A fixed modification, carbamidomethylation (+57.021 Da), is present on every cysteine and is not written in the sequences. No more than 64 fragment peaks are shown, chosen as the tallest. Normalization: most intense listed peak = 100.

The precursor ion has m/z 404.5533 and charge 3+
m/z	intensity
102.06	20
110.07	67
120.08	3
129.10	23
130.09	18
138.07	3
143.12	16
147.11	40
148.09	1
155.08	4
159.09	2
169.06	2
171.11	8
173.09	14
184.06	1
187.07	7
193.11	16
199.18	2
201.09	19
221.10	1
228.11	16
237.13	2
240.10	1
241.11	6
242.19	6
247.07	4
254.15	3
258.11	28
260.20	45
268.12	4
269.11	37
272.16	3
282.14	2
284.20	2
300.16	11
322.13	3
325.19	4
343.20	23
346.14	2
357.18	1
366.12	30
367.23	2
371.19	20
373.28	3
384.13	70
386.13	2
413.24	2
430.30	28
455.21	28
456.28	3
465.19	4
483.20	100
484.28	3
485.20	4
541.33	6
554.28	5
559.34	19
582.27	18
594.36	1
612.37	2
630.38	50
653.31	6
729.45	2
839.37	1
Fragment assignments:
  102.06 imm. E
  110.07 imm. H
  129.10 y1-H2O
  130.09 y1-NH3
  143.12 VA-CO internal
  147.11 y1
  169.06 EG-H2O internal
  171.11 VA internal
  173.09 AE-CO internal
  187.07 EG internal
  201.09 AE internal
  240.10 AEG-H2O internal
  241.11 a2
  242.19 y2-H2O
  247.07 MD internal
  258.11 AEG internal
  260.20 y2
  269.11 b2
  282.14 VAE-H2O internal
  284.20 GII internal
  300.16 VAE internal
  346.14 MDV internal
  357.18 VAEG internal
  366.12 b3-H2O
  371.19 AEGI internal
  373.28 y3
  384.13 b3
  413.24 EGII internal
  430.30 y4
  455.21 a4
  465.19 b4-H2O
  483.20 b4
  541.33 y5-H2O
  559.34 y5
  582.27 b5
  612.37 y6-H2O
  630.38 y6
  653.31 b6
  729.45 y7
  839.37 b8
Putative peptide: HMDVVAEGIIK
Reliability: secure
Matched intensity: 87% | Bond coverage: 9 of 10 | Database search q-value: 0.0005 | Order not shown by the fragments: H1-M2

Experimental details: The peptides result from digestion with trypsin. Instrument = Q Exactive HF; fragmentation = HCD.